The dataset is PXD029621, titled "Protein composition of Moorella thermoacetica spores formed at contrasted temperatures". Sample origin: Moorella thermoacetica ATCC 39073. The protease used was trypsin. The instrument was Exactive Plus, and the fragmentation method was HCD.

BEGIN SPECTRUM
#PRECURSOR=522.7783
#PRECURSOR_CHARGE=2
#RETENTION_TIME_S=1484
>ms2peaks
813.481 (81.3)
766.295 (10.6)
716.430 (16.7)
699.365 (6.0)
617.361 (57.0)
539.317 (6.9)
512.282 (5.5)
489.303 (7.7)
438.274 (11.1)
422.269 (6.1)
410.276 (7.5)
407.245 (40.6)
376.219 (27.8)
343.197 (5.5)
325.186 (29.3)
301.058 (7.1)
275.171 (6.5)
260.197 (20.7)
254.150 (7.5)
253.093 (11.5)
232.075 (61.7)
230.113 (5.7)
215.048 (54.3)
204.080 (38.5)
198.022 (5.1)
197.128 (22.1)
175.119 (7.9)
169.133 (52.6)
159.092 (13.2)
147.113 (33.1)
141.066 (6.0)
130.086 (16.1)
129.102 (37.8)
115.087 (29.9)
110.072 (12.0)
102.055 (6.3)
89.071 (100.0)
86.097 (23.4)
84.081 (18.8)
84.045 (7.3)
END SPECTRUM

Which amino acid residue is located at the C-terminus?
Residue: lysine (K).

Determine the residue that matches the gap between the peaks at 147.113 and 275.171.
With a residue mass of 128.059, glutamine (Q) matches the gap of 128.058.

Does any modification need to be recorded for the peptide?
Yes. Modification entry: carbamidomethylation on C2.

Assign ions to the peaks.
813.48 (y8), 232.08 (b2), 617.36 (y6), 169.13 (int PV-CO), 407.25 (y8^2), 204.08 (a2), 129.10 (y1-H2O), 147.11 (y1), 325.19 (int PVGA), 376.22 (y3), 86.10 (immonium L/I), 197.13 (int PV), 84.08 (immonium K-NH3), 716.43 (y7), 130.09 (y1-NH3), 438.27 (int PVGAI), 489.30 (y4), 254.15 (int PVG), 84.05 (immonium Q-NH3), 539.32 (int PVGAIT), 275.17 (y2), 230.11 (int TQ), 343.20 (int ITQ)

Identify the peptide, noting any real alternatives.
AC[+57.0215]PVGAITQK
P(correct): 99%